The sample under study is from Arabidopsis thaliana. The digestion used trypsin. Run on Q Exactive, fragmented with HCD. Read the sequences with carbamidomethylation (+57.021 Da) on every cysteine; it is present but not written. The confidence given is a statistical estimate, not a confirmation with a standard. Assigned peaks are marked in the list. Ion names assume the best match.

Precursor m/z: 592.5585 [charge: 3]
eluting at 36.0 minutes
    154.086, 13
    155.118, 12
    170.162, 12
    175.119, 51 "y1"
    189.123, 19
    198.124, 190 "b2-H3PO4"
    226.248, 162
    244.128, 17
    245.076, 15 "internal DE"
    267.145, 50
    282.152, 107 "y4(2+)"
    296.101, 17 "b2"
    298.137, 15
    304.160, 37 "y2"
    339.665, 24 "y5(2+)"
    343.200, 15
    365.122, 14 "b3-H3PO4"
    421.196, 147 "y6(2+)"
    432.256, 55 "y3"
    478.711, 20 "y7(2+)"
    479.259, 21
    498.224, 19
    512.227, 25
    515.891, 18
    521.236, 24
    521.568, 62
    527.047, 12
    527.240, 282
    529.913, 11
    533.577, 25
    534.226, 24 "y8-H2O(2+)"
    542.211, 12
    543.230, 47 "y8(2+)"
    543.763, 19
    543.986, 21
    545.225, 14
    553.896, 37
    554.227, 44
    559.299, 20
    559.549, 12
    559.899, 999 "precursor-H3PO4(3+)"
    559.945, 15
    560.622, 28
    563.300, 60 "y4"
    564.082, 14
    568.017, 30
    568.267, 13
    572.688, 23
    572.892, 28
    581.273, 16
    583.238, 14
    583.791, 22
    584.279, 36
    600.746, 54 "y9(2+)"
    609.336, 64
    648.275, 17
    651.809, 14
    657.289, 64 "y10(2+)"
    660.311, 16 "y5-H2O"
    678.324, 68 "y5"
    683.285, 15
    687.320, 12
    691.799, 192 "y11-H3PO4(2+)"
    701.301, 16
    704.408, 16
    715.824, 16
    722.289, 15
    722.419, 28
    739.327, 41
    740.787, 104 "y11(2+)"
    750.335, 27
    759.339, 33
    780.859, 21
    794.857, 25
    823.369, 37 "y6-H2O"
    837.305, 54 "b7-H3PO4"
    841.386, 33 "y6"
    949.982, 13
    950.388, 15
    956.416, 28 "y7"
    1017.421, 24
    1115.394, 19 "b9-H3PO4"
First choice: S(ph)KS(ph)LDEDYDMKER
Est. probability: 99%
Runners-up: none
Mods: phosphorylation on S1 and phosphorylation on S3; Backbone bonds with an ion: 11 of 12; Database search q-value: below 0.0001; Precursor neutral mass: 1774.654 Da